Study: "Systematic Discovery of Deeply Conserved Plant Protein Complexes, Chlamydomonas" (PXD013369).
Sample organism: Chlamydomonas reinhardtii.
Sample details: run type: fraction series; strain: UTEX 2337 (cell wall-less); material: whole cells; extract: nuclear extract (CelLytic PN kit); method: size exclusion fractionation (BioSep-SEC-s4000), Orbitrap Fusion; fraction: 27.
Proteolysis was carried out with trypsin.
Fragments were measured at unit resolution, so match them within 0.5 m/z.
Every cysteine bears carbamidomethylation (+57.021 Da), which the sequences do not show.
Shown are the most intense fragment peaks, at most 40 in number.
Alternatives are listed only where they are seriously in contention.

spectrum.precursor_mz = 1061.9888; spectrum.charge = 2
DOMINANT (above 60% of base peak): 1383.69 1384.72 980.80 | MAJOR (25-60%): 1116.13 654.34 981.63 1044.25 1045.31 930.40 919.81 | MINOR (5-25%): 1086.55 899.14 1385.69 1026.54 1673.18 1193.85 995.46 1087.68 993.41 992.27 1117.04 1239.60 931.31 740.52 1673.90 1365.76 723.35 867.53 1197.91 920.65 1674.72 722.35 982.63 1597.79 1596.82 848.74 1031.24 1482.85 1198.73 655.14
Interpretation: YYTVNVPLKDGMDDDSYK - 0.90
Modifications: none
Chemical formula: C94H139N21O33S
Theoretical neutral mass: 2121.9565 Da
Error: +3.1 ppm
Matched intensity: 45%
Protein: histone deacetylase (CHLRE_09g387393v5, A0A2K3DDU4)
Organism: Chlamydomonas reinhardtii
Measured neutral mass: 2121.963 Da
Order not fixed by the main ion series: P7-D10, G11-K18
Assigned peaks: b6-H2O+ = 722.35, b6-NH3+ = 723.35, b6+ = 740.52, y15++ = 848.74, y16++ = 899.14, y8+ = 930.40, y8+ isotope = 931.31, y17++ = 980.80, b10+ = 1193.85, y12-H2O+ = 1365.76, y12+ = 1383.69, y12+ isotope = 1384.72, y13+ = 1482.85, y14+ = 1596.82, y14+ isotope = 1597.79